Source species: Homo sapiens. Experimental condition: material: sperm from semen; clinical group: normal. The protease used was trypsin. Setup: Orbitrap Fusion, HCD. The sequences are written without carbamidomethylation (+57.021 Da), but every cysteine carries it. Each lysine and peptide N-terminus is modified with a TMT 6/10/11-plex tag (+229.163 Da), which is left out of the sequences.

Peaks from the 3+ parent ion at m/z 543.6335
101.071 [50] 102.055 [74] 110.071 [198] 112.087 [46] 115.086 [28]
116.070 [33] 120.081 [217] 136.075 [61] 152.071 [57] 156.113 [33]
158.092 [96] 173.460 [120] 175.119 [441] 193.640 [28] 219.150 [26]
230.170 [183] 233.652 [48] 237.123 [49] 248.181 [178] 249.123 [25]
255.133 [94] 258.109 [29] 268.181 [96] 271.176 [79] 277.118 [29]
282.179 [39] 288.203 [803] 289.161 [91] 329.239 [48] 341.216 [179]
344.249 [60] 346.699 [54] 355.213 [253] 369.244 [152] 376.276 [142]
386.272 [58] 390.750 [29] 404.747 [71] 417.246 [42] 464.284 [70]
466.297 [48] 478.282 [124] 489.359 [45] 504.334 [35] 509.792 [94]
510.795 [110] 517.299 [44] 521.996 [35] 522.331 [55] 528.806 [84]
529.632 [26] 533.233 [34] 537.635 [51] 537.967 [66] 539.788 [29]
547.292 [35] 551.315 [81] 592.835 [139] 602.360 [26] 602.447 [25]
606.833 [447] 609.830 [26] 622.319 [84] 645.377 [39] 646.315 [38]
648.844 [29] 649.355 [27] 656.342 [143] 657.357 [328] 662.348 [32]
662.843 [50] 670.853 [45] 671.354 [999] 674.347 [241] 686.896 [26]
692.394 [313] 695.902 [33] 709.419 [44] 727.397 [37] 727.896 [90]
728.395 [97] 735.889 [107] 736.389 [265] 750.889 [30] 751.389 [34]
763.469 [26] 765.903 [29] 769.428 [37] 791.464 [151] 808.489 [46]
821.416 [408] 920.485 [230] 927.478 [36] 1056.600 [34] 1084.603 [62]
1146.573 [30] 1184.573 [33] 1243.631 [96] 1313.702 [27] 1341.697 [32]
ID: RPPEVFEQEIR (90%)
PTMs: only the fixed ones; Formula: C70[13C]4H118N19[15N]O21; Error: -6.0 ppm; Share of listed intensity explained: 63%; Backbone bonds with an ion: 9 of 10; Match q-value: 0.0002; Protein match: (E3-independent) E2 ubiquitin-conjugating enzyme (UBE2O, Q9C0C9); Position in protein: 1118-1128; Taxon: Homo sapiens; Precursor neutral mass: 1627.879 Da
What each peak is: {"b9++": 671.354, "y2": 288.203, "b8++": 606.833, "y1": 175.119, "y6": 821.416, "b4-NH3": 692.394, "b4++": 355.213, "y5": 674.347, "y7": 920.485, "imm. F": 120.081, "intact tag": 230.170, "b5-NH3": 791.464, "y5-H2O": 656.342, "b6++": 478.282, "b10++ iso1": 728.395, "y10": 1243.631, "y1-NH3": 158.092, "b10++": 727.896, "y10++": 622.319, "y2-NH3": 271.176, "imm. E": 102.055, "b5++": 404.747, "precursor-NH3+++": 537.967, "b7": 1084.603, "b1": 386.272, "b4-NH3++": 346.699, "precursor-H2O+++": 537.635, "imm. Q": 101.071, "b9-NH3++": 662.843, "b2-NH3": 466.297, "b2-NH3++": 233.652, "b5": 808.489, "imm. R-NH3": 112.087, "b4": 709.419, "y3": 417.246, "b3-NH3++": 282.179, "a7": 1056.600, "b9-H2O++": 662.348, "b9": 1341.697, "y9": 1146.573, "int. FE": 277.118, "int. EQ": 258.109, "b1++": 193.640, "a9": 1313.702, "int. FE-CO": 249.123}